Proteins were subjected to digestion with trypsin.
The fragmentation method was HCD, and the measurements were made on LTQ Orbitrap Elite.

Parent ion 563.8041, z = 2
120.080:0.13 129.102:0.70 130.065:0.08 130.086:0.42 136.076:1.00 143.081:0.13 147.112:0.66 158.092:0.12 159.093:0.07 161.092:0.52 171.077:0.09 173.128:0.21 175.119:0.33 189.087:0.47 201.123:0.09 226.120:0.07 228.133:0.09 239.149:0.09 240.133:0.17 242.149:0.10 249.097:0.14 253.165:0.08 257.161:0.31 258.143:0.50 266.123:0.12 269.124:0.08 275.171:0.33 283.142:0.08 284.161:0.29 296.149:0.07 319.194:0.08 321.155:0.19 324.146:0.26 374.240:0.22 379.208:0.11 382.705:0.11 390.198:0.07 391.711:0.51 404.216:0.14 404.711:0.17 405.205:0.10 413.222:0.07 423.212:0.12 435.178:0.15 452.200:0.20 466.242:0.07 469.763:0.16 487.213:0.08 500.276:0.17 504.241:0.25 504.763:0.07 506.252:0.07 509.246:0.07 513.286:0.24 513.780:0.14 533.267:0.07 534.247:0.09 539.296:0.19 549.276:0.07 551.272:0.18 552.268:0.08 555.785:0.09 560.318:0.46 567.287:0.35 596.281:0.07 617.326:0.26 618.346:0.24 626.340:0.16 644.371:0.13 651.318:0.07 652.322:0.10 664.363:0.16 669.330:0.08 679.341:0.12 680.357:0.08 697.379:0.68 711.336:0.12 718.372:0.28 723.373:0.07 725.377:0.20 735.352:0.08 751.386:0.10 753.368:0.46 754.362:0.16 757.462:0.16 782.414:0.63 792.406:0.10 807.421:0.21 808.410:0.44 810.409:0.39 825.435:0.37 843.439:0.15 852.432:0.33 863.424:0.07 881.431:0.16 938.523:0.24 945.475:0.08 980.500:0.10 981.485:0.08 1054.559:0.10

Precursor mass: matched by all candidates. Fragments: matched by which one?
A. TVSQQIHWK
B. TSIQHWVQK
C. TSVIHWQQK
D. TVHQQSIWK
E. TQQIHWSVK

Answer: B, TSIQHWVQK.

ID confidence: 0.99
Interpreted peaks:
129.102  y1-18
697.379  y5
147.112  y1
161.092  a2
258.143  y2-17
189.087  b2
560.318  y4
753.368  b6
808.410  y6-17
130.086  y1-17
825.435  y6
567.287  b5
275.171  y2
852.432  b7
257.161  y2-18
284.161  b3-18
938.523  y7
374.240  y3
452.200  internal QHW
725.377  a6
539.296  a5
551.272  internal QHWV
404.711  y6-17^2
469.763  y7^2
423.212  internal HWV
379.208  internal IQH
980.500  b8
171.077  b2-18
735.352  b6-18
680.357  y5-17
159.093  Imm-W
549.276  b5-18
413.222  y6^2
466.242  internal SIQH
504.763  y8-17^2